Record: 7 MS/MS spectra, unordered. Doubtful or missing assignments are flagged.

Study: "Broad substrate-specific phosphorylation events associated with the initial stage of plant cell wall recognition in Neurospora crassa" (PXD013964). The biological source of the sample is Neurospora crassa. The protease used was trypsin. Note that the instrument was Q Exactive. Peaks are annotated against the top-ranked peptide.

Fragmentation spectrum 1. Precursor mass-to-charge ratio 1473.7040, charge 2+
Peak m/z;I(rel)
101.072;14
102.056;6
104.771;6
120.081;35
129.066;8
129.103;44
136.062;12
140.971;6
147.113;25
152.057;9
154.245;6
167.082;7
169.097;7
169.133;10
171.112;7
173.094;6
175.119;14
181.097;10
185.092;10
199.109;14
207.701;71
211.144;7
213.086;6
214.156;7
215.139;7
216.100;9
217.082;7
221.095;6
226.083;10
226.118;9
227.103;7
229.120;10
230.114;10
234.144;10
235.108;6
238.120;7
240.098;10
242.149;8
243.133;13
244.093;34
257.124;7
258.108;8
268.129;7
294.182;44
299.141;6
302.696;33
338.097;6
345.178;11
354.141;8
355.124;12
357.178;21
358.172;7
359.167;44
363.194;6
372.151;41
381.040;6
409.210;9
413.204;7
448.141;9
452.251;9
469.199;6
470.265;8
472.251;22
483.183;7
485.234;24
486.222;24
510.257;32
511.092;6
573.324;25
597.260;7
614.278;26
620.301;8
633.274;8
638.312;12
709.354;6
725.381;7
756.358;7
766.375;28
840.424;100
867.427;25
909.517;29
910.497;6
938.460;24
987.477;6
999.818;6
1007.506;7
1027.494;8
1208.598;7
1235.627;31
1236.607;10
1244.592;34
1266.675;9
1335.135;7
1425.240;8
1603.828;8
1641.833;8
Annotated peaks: 147.11 y1 | 294.18 y2 | 409.21 y3 | 510.26 y4 | 638.31 y5 | 709.35 y6 | 766.38 y7 | 867.43 y8 | 938.46 y9 | 1235.63 y12 | 1603.83 y16 | 359.17 b3 | 472.25 b4 | 840.42 b8 | 987.48 b9 | 129.10 y1-H2O | 620.30 y5-H2O | 1244.59 b12-H3PO4 | 230.11 ATG internal | 257.12 GAQ internal | 358.17 TGAQ internal | 470.27 PTVAT internal | 101.07 immonium Q | 120.08 immonium F
Call: SDRIPGVDFSTS[Phospho]PVATPTVATGAQTDFK via the M+1 peak (prob. 55%) / SDRIPGVDFST[Phospho]SPVATPTVATGAQTDFK via the M+1 peak (prob. 25%) / SDRIPGVDFSTSPVAT[Phospho]PTVATGAQTDFK via the M+1 peak (prob. 10%) / SDRIPGVDFS[Phospho]TSPVATPTVATGAQTDFK via the M+1 peak (prob. 5%)
The doubt is over which residue is modified.
Precursor neutral mass: 2945.393 Da (M+1 peak)

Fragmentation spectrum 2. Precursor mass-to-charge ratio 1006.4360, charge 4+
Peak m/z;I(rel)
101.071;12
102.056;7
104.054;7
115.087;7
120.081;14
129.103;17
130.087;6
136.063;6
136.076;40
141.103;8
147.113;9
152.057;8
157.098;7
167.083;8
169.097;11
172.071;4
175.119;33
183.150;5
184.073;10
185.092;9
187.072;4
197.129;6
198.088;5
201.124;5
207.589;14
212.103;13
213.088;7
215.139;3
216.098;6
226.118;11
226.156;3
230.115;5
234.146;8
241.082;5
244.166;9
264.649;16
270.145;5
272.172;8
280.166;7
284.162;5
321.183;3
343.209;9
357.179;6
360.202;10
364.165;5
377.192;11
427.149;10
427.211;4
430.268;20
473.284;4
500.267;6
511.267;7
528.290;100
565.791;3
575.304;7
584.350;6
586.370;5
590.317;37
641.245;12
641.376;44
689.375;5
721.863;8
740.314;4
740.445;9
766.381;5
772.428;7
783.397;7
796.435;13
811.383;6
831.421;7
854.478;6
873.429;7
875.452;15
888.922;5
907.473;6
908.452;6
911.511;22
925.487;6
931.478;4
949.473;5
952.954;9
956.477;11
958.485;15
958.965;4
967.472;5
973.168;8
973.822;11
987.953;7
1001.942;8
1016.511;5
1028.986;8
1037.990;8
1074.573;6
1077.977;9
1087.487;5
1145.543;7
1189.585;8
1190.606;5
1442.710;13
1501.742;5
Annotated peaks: 175.12 y1 | 360.20 y3 | 528.29 y5 | 264.65 y5++ | 641.38 y6 | 740.45 y7 | 854.48 y8 | 911.51 y9 | 1074.57 y10 | 1189.59 y11 | 377.19 b3 | 873.43 b8 | 1001.94 b19++ | 511.27 y5-NH3 | 888.92 b17-H3PO4++ | 952.95 b19-H3PO4++ | 198.09 SGA-H2O internal | 216.10 SGA internal | 226.12 PAG internal | 101.07 immonium Q | 104.05 immonium M | 136.08 immonium Y
Call: GYRPPSSQIS[Phospho]YGGNRSSGAST[Phospho]PNYGMDYGNVLPAGQR via the M+1 peak (prob. 25%) / GYRPPSSQIS[Phospho]YGGNRSSGAS[Phospho]TPNYGMDYGNVLPAGQR via the M+1 peak (prob. 15%) / GYRPPSSQISYGGNRS[Phospho]SGAST[Phospho]PNYGMDYGNVLPAGQR via the M+1 peak (prob. 10%) / GYRPPSSQISYGGNRSS[Phospho]GAST[Phospho]PNYGMDYGNVLPAGQR via the M+1 peak (prob. 10%)
The doubt is over which residue is modified.
Precursor neutral mass: 4021.715 Da (M+1 peak)

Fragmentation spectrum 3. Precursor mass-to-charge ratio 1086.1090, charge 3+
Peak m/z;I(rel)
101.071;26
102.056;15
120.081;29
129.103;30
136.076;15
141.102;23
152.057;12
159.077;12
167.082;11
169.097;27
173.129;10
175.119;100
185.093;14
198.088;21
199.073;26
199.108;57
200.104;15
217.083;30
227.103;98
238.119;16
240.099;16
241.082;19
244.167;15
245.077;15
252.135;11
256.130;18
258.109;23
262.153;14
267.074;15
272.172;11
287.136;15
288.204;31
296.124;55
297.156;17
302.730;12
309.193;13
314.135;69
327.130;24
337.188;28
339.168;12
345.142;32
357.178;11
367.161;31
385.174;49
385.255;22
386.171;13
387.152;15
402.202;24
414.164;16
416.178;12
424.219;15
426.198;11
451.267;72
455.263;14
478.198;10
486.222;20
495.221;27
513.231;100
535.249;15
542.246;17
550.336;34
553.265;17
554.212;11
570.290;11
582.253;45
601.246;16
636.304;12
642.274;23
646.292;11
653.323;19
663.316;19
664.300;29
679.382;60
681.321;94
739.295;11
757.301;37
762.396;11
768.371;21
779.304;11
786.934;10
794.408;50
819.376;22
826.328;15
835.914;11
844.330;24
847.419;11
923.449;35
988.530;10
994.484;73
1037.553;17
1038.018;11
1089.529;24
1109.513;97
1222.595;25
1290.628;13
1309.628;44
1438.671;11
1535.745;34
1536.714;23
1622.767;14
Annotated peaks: 175.12 y1 | 288.20 y2 | 451.27 y3 | 550.34 y4 | 679.38 y5 | 794.41 y6 | 923.45 y7 | 994.48 y8 | 1109.51 y9 | 1222.60 y10 | 1309.63 y11 | 1438.67 y12 | 768.37 y13++ | 1622.77 y14 | 267.07 b2 | 169.10 b2-H3PO4 | 256.13 b3-H3PO4 | 385.17 b4-H3PO4 | 513.23 b5-H3PO4 | 779.30 b7-H3PO4 | 287.14 SAQ internal | 296.12 PES-H2O internal | 314.14 PES internal | 327.13 SEQ-H2O internal | 345.14 SEQ internal | 416.18 ESAQ internal | 542.25 PESLD internal | 642.27 PESAQE internal | 101.07 immonium Q | 102.06 immonium E | 136.08 immonium Y
Call: S[Phospho]VSEQS[Phospho]VPESAQEDSPESLDAEDEVYIR via the M+1 peak (prob. 45%) / S[Phospho]VSEQSVPESAQEDS[Phospho]PESLDAEDEVYIR via the M+1 peak (prob. 15%) / SVS[Phospho]EQS[Phospho]VPESAQEDSPESLDAEDEVYIR via the M+1 peak (prob. 15%) / S[Phospho]VSEQSVPES[Phospho]AQEDSPESLDAEDEVYIR via the M+1 peak (prob. 10%)
The doubt is over which residue is modified.
Precursor neutral mass: 3255.305 Da (M+1 peak)

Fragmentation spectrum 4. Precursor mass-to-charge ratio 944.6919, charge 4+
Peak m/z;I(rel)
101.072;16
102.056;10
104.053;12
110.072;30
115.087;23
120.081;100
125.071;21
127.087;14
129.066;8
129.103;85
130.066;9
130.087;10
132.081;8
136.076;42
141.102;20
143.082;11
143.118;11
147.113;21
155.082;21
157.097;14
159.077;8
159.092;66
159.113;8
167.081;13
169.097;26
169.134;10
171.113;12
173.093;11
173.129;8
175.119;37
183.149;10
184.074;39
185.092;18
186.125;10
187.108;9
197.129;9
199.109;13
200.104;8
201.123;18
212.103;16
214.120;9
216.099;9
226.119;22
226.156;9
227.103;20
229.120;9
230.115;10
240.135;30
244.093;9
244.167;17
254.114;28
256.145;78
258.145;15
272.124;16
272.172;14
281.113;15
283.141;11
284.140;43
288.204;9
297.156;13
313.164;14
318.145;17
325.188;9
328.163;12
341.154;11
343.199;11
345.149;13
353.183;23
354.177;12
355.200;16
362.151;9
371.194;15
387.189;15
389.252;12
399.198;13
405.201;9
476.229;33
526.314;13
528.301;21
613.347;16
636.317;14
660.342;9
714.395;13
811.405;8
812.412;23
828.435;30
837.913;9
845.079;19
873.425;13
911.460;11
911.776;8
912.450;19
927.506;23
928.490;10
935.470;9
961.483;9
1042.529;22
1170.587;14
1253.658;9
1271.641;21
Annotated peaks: 175.12 y1 | 288.20 y2 | 389.25 y3 | 526.31 y4 | 613.35 y5 | 714.40 y6 | 828.44 y7 | 927.51 y8 | 1042.53 y9 | 1170.59 y10 | 1271.64 y11 | 636.32 y11++ | 318.15 b3 | 837.91 b15++ | 186.13 y3-H2O++ | 811.41 y7-NH3 | 254.11 PSS-H2O internal | 272.12 PSS internal | 355.20 PEK internal | 371.19 PSSV internal | 387.19 GLES internal | 101.07 immonium Q | 102.06 immonium E | 104.05 immonium M | 110.07 immonium H | 120.08 immonium F | 136.08 immonium Y | 159.09 immonium W | 812.41 y7-NH3 isotope
Call: YGPWPSSVPEKFGLESSS[Phospho]LGMSVTQDVNTSHTLR via the M+2 peak (prob. 25%) / YGPWPSSVPEKFGLESS[Phospho]SLGMSVTQDVNTSHTLR via the M+2 peak (prob. 15%) / YGPWPSSVPEKFGLES[Phospho]SSLGMSVTQDVNTSHTLR via the M+2 peak (prob. 15%) / YGPWPSSVPEKFGLESSSLGMS[Phospho]VTQDVNTSHTLR via the M+2 peak (prob. 10%)
The doubt is over which residue is modified.
Precursor neutral mass: 3774.738 Da (M+2 peak)

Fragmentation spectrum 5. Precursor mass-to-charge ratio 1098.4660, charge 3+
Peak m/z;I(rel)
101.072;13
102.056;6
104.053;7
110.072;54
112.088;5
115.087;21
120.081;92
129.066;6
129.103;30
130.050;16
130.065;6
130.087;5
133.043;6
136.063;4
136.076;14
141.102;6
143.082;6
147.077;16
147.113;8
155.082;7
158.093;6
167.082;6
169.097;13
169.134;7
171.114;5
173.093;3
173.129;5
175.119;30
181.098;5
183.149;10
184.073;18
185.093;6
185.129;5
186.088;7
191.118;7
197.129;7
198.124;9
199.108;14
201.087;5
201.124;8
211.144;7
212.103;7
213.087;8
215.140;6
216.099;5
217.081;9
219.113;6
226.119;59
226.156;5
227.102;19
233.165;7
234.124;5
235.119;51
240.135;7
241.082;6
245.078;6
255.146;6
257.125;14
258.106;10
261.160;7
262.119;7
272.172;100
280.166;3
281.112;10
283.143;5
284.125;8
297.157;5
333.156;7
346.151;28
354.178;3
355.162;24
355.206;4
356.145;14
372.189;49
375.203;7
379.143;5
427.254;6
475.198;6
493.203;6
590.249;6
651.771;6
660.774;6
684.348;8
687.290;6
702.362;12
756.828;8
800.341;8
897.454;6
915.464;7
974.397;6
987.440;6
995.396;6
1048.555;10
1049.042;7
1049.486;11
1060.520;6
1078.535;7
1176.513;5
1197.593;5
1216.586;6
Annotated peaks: 175.12 y1 | 272.17 y2 | 800.34 y6 | 1176.51 y10 | 235.12 b2 | 493.20 b4 | 590.25 b5 | 660.77 b12++ | 158.09 y1-NH3 | 255.15 y2-NH3 | 355.21 y3-H3PO4 | 702.36 y6-H3PO4 | 915.46 y9-H3PO4 | 1078.54 y10-H3PO4 | 346.15 b3-H2O | 475.20 b4-H2O | 974.40 b9-H2O | 651.77 b12-H2O++ | 687.29 b13-H2O++ | 284.13 PDA internal | 356.15 PEE internal | 102.06 immonium E | 104.05 immonium M | 110.07 immonium H | 112.09 immonium R-NH3 | 136.08 immonium Y
Call: HPEEPDASEVNDAVMDEIHYGGVPYST[Phospho]PR via the M+2 peak (prob. 65%)
Precursor neutral mass: 3292.376 Da (M+2 peak)

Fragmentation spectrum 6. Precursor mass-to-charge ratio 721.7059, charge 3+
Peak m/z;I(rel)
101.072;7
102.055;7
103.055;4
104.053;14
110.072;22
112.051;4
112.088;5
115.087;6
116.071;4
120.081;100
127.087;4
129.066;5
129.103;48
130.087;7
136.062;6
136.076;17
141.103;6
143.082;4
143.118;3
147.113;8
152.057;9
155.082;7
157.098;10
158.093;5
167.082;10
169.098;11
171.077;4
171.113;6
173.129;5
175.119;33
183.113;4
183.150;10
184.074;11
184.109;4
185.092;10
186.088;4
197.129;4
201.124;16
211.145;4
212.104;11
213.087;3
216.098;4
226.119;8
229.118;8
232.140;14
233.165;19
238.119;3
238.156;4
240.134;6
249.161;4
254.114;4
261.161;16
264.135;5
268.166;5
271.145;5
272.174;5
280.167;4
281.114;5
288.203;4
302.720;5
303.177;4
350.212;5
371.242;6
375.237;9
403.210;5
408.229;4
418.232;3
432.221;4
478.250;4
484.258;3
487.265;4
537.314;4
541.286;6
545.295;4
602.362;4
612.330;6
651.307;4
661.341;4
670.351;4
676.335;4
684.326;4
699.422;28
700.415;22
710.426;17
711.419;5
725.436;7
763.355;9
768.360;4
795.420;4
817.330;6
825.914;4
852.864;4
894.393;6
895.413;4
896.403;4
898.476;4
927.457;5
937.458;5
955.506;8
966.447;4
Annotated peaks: -
Call: unidentified
Precursor neutral mass: 2162.096 Da

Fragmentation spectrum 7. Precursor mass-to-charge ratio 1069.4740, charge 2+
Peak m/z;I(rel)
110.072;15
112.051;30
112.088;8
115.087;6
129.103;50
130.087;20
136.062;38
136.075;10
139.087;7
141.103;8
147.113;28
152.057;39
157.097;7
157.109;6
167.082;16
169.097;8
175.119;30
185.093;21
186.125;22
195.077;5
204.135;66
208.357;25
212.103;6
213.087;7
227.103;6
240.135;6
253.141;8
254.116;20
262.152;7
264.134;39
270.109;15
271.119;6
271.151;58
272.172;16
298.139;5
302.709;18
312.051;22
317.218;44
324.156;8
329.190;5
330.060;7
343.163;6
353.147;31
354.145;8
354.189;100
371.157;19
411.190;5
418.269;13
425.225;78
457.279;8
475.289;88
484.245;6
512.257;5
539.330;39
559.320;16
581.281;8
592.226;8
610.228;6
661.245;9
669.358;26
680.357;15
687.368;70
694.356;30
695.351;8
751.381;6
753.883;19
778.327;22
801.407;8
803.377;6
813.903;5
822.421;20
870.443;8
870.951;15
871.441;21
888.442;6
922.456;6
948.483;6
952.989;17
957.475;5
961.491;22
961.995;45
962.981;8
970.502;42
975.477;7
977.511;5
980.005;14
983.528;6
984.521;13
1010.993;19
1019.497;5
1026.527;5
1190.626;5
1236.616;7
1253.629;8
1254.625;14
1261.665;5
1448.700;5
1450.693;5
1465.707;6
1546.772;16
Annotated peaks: 147.11 y1 | 204.14 y2 | 317.22 y3 | 418.27 y4 | 475.29 y5 | 687.37 y7 | 801.41 y8 | 888.44 y9 | 975.48 y10 | 680.36 y14++ | 271.15 b2 | 610.23 b5 | 129.10 y1-H2O | 130.09 y1-NH3 | 186.13 y2-H2O | 457.28 y5-H2O | 669.36 y7-H2O | 870.44 y9-H2O | 957.48 y10-H2O | 253.14 b2-H2O | 354.19 b3-H3PO4 | 425.23 b4-H3PO4 | 512.26 b5-H3PO4 | 592.23 b5-H2O | 778.33 b7-H3PO4 | 1019.50 parent-H3PO4++ | 270.11 PDG internal | 371.16 PDGT internal | 112.09 immonium R-NH3 | 871.44 y9-H2O isotope
Call: RNT[Phospho]ASS[Phospho]VATLSSNPDGTLGK via the M+2 peak (prob. 55%) / RNT[Phospho]ASSVATLS[Phospho]SNPDGTLGK via the M+2 peak (prob. 30%)
The doubt is over which residue is modified.
Precursor neutral mass: 2136.933 Da (M+2 peak)